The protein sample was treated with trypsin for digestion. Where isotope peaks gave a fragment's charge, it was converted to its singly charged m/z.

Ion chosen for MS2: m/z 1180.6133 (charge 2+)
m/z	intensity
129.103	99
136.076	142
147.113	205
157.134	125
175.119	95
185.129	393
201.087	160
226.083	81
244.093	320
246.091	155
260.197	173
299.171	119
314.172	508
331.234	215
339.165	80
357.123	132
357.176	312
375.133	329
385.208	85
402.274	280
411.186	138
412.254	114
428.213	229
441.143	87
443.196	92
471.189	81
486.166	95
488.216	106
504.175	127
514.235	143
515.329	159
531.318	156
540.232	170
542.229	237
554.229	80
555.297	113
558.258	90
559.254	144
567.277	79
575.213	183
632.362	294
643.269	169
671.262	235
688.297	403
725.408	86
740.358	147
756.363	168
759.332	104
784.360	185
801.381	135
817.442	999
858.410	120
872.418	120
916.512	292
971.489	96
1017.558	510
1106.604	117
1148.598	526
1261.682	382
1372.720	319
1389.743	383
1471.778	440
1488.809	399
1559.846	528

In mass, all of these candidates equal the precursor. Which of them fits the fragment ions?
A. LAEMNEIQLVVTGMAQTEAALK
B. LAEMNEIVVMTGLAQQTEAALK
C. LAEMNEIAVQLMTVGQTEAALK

LAEMNEIAVQLMTVGQTEAALK (C).

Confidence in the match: 98%
Peak identities:
y1-H2O 129.103
y1 147.113
a2 157.134
b2 185.129
internal AE 201.087
internal NE-H2O 226.083
internal NE 244.093
internal MN 246.091
y2 260.197
internal AVQ 299.171
b3 314.172
y3 331.234
internal NEI-H2O 339.165
internal EMN-H2O 357.123
internal NEI 357.176
internal EMN 375.133
internal EAAL 385.208
y4 402.274
internal IAVQ 412.254
internal NEIA 428.213
internal MNEI 488.216
internal EMNE 504.175
y5 531.318
b5-NH3 542.229
b5 559.254
y6 632.362
b6 688.297
b7-NH3 784.360
b7 801.381
y8 817.442
b8 872.418
y9 916.512
b9 971.489
y10 1017.558
y11 1148.598
y12 1261.682
y13-NH3 1372.720
y13 1389.743
y14-NH3 1471.778
y14 1488.809
y15 1559.846